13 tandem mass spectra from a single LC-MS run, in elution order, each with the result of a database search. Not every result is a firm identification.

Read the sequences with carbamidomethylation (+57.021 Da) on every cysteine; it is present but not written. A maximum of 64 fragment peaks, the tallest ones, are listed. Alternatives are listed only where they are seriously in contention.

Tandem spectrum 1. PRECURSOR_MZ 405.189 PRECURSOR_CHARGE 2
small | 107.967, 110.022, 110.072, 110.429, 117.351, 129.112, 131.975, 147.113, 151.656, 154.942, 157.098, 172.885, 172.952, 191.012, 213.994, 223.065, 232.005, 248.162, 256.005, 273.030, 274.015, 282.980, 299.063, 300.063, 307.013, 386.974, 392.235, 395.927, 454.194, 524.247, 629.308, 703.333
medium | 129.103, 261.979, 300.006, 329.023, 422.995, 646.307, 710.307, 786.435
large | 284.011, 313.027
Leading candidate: VGEM(ox)ETK
Match confidence: 0.90
Calculated monoisotopic mass: 808.3637 Da
Share of listed intensity explained: 20%
Bonds covered: 5 of 6
Protein match: KH domain-containing RNA-binding protein QKI (QKI, Q96PU8)
What each peak is: y1 at 147.113 | y2 at 248.162 | y4 at 524.247 | y6 at 710.307 | b2 at 157.098 | y6-CH4SO at 646.307 | a2 at 129.103

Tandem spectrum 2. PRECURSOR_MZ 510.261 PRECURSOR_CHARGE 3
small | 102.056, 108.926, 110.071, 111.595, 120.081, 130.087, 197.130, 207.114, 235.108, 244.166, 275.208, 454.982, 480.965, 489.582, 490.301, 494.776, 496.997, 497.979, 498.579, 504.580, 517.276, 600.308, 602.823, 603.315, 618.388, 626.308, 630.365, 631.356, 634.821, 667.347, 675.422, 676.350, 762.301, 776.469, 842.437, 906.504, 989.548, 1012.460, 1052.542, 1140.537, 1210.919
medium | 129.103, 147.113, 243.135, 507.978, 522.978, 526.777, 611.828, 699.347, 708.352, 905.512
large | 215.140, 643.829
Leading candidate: LESFM(ox)ETGKGASKK
Match confidence: 0.99
Calculated monoisotopic mass: 1527.7603 Da
Share of listed intensity explained: 73%
Bonds covered: 11 of 13
Protein match: Interferon-inducible double-stranded RNA-dependent protein kinase activator A (PRKRA, O75569)
What each peak is: y1 at 147.113 | y2 at 275.208 | y5 at 490.301 | y6 at 618.388 | y7 at 675.422 | y8 at 776.469 | y9 at 905.512 | y10 at 1052.542 | y10 2+ at 526.777 | y11 2+ at 600.308 | y12 2+ at 643.829 | y13 2+ at 708.352 | b2 at 243.135 | y1-H2O at 129.103 | y1-NH3 at 130.087 | y10-CH4SO 2+ at 494.776 | y12-CH4SO 2+ at 611.828 | y12-H2O 2+ at 634.821 | y13-CH4SO 2+ at 676.350 | y13-H2O 2+ at 699.347 | a2 at 215.140 | precursor-NH3 3+ at 504.580 | int. SF-CO at 207.114 | int. SF at 235.108 | E immonium at 102.056 | F immonium at 120.081

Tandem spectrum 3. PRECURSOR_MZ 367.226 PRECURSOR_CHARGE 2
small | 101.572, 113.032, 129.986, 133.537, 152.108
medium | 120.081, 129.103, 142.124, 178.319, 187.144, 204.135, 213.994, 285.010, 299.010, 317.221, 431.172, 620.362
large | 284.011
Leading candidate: LTTTIGK
Match confidence: 0.95
Calculated monoisotopic mass: 732.4382 Da
Share of listed intensity explained: 26%
Bonds covered: 3 of 6
What each peak is: y2 at 204.135 | y3 at 317.221 | y6 at 620.362 | y1-H2O at 129.103 | a2 at 187.144

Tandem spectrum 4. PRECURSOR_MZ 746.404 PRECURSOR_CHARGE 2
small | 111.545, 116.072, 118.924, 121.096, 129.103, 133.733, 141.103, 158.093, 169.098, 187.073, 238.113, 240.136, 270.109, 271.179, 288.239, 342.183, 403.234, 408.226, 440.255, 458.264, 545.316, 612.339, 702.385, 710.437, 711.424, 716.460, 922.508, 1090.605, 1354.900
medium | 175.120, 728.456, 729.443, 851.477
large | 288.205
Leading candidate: no confident match

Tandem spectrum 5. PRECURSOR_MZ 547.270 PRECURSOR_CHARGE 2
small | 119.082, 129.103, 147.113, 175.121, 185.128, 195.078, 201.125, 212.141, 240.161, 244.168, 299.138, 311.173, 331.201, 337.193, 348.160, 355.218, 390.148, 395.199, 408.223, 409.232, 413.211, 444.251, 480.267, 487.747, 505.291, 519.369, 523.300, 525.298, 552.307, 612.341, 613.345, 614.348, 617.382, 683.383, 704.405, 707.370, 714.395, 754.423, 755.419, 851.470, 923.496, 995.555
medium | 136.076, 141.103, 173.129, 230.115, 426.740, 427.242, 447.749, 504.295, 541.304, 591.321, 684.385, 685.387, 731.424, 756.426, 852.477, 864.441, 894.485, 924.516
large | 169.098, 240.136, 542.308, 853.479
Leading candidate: TQCIPYSPK
Match confidence: 0.90
Calculated monoisotopic mass: 1092.5274 Da
Share of listed intensity explained: 13%
Bonds covered: 6 of 8
Protein match: TATA box-binding protein-associated factor RNA polymerase I subunit D (TAF1D, Q9H5J8)
What each peak is: y1 at 147.113 | y2 at 244.168 | y3 at 331.201 | y5 at 591.321 | y6 at 704.405 | y7 at 864.441 | b2 at 230.115 | b3 at 390.148 | y1-H2O at 129.103 | y8-H2O 2+ at 487.747 | Y immonium at 136.076
Apparently also in the isolation window: SLYNLGGSKR/2 at m/z 547.80, with y1 at 175.121 | b2 at 201.125 | y5 at 504.295 | y6 at 617.382 | y7 at 731.424 | y8 at 894.485

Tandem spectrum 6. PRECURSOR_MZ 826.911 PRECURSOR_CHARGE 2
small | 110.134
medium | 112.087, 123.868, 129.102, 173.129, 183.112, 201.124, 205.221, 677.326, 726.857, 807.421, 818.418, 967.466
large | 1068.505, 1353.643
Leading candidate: VTVGDITCTGEGTSKK
Match confidence: 0.90
Calculated monoisotopic mass: 1651.8087 Da
Share of listed intensity explained: 87%
Bonds covered: 5 of 15
Protein match: Interferon-inducible double-stranded RNA-dependent protein kinase activator A (PRKRA, O75569)
What each peak is: y8 at 807.421 | y9 at 967.466 | y10 at 1068.505 | y13 at 1353.643 | y13 2+ at 677.326 | y14 2+ at 726.857 | b2 at 201.124 | y1-H2O at 129.102 | b2-H2O at 183.112 | a2 at 173.129 | precursor-NH3 2+ at 818.418

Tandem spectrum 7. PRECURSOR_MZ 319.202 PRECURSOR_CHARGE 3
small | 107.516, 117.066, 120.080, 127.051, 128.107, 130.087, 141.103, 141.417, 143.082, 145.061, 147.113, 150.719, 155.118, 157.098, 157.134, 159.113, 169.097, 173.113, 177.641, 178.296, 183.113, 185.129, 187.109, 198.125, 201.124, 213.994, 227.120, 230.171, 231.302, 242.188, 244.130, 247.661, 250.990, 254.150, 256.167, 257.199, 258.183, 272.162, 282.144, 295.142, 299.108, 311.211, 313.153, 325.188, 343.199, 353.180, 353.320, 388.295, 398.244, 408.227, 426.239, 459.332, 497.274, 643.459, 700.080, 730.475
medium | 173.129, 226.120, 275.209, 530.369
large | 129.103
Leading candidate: none found

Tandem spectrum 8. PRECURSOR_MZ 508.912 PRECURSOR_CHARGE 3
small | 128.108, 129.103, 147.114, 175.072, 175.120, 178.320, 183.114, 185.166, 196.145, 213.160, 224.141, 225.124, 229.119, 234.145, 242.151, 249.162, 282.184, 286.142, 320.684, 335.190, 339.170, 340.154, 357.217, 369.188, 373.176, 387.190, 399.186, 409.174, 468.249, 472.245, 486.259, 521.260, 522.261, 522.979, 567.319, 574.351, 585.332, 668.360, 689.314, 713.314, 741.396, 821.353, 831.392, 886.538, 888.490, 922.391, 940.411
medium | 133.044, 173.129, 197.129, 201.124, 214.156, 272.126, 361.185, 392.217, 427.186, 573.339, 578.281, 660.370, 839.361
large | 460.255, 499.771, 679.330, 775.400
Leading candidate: VTVGDITCTGEGTSK
Match confidence: 0.99
Calculated monoisotopic mass: 1523.7137 Da
Share of listed intensity explained: 40%
Bonds covered: 11 of 14
Protein match: Interferon-inducible double-stranded RNA-dependent protein kinase activator A (PRKRA, O75569)
What each peak is: y1 at 147.114 | y2 at 234.145 | y4 at 392.217 | y5 at 521.260 | y6 at 578.281 | y7 at 679.330 | y8 at 839.361 | y9 at 940.411 | b2 at 201.124 | b4 at 357.217 | b5 at 472.245 | b6 at 585.332 | y1-H2O at 129.103 | y8-H2O at 821.353 | y9-H2O at 922.391 | b2-H2O at 183.114 | b3-H2O at 282.184 | b6-H2O at 567.319 | b7-H2O at 668.360 | a2 at 173.129 | int. VGD at 272.126 | int. GDI at 286.142 | int. TVGD at 373.176 | int. GDIT at 387.190 | C(cam) immonium at 133.044
Apparently also in the isolation window: QLDSIVGER/2 at m/z 508.77, with y1 at 175.120 | b2 at 242.151 | y3 at 361.185 | y4 at 460.255 | y5 at 573.339 | y6 at 660.370 | y7 at 775.400 | y8 at 888.490

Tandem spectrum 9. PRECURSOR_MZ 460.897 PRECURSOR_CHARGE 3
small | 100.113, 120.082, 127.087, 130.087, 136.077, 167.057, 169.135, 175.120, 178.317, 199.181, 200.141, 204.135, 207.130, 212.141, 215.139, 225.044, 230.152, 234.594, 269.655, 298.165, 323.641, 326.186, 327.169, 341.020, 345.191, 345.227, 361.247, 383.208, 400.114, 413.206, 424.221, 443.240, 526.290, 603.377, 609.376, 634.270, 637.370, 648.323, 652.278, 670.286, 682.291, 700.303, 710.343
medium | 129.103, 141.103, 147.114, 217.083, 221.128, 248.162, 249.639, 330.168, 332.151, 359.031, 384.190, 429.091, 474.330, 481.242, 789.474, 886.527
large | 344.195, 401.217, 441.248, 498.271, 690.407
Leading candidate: not identified

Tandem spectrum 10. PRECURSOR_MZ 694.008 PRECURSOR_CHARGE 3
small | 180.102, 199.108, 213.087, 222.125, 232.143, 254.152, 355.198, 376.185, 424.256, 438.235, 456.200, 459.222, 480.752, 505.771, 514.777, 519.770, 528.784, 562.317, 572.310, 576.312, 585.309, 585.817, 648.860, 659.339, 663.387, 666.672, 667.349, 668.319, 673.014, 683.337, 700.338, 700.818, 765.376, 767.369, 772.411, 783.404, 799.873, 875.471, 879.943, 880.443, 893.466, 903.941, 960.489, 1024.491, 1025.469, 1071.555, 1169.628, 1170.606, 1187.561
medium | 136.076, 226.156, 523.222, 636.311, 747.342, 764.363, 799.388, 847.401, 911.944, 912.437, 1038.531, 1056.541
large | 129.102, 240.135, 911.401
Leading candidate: EKPKPTPDYLM(ox)QLM(ox)NDK
Match confidence: 0.99
Calculated monoisotopic mass: 2079.0017 Da
Share of listed intensity explained: 71%
Bonds covered: 9 of 16
Protein match: KH domain-containing RNA-binding protein QKI (QKI, Q96PU8)
What each peak is: y3 at 376.185 | y4 at 523.222 | y5 at 636.311 | y6 at 764.363 | y7 at 911.401 | y7 2+ at 456.200 | y8 at 1024.491 | y9 at 1187.561 | y15 2+ at 911.944 | b3 at 355.198 | b8 at 893.466 | b9 at 1056.541 | b10 at 1169.628 | b10 2+ at 585.309 | y1-H2O at 129.102 | y4-CH4SO at 459.222 | y5-CH4SO at 572.310 | y6-NH3 at 747.342 | y7-CH4SO at 847.401 | y8-CH4SO at 960.489 | y15-CH4SO 2+ at 879.943 | b2-H2O at 240.135 | b6-H2O at 663.387 | b8-H2O at 875.471 | b8-H2O 2+ at 438.235 | b9-H2O at 1038.531 | b9-H2O 2+ at 519.770 | b10-H2O 2+ at 576.312 | int. PT at 199.108 | int. PD at 213.087 | int. KP at 226.156 | int. PKPT at 424.256 | Y immonium at 136.076 | y15-CH4SO 2+ iso1 at 880.443

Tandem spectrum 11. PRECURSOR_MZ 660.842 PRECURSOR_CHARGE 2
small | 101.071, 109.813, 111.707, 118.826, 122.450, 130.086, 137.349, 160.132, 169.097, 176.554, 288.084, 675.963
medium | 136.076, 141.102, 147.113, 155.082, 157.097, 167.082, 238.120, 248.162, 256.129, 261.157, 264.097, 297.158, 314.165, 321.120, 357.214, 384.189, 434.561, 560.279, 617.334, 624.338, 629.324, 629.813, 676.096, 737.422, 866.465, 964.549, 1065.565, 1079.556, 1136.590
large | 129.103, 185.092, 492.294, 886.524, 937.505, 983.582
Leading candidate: SPAQAELSYLNK
Match confidence: 0.99
Calculated monoisotopic mass: 1319.6721 Da
Share of listed intensity explained: 54%
Bonds covered: 9 of 11
Protein match: Band 4.1-like protein 4B (EPB41L4B, Q9H329)
What each peak is: y1 at 147.113 | y2 at 261.157 | y5 at 624.338 | y6 at 737.422 | y7 at 866.465 | y8 at 937.505 | y9 at 1065.565 | y10 at 1136.590 | y11 2+ at 617.334 | b2 at 185.092 | b3 at 256.129 | b4 at 384.189 | y1-H2O at 129.103 | y1-NH3 at 130.086 | y3-NH3 at 357.214 | b2-H2O at 167.082 | b3-H2O at 238.120 | a2 at 157.097 | int. PA-CO at 141.102 | int. PA at 169.097 | int. PAQ at 297.158 | Q immonium at 101.071 | Y immonium at 136.076

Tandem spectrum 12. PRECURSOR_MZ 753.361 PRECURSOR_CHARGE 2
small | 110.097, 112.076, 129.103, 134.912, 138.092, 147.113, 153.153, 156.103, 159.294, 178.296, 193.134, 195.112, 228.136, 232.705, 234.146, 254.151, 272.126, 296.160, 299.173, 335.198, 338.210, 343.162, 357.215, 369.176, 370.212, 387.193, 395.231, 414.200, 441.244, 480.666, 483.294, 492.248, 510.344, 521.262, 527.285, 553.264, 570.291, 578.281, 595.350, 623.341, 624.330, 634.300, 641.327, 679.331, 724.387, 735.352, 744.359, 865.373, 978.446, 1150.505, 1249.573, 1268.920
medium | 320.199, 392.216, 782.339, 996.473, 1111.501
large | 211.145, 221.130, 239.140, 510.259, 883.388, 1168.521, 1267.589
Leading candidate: no peptide assigned

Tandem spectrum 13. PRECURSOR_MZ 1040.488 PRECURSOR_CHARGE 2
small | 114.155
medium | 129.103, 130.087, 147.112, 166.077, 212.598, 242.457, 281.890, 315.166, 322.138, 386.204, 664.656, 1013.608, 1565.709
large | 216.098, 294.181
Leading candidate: SQVAELNDDDKDDEIVFK
Match confidence: 0.90
Calculated monoisotopic mass: 2078.9644 Da
Share of listed intensity explained: 65%
Bonds covered: 6 of 17
Protein match: MKI67 FHA domain-interacting nucleolar phosphoprotein (NIFK, Q9BYG3)
What each peak is: y1 at 147.112 | y2 at 294.181 | y13 at 1565.709 | b2 at 216.098 | b3 at 315.166 | b4 at 386.204 | y1-H2O at 129.103 | y1-NH3 at 130.087

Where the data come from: Origin (species): Homo sapiens. The study looks for proteins that preferentially bind internal N7-methylguanosine (m7G) in mRNA. Biotinylated in vitro transcribed RNA probes carrying unmodified G or m7G were incubated with HepG2 cell lysate, and the streptavidin pull-downs were analysed by gel-fractionated protein mass spectrometry, one sample per probe split into 10 gel bands. Sample details: strain: HepG2; material: cell lysate; extract: biotinylated RNA probe streptavidin pull-down; fraction: gel band 06. Protein digestion was performed with trypsin. Instrument | Orbitrap Fusion Lumos.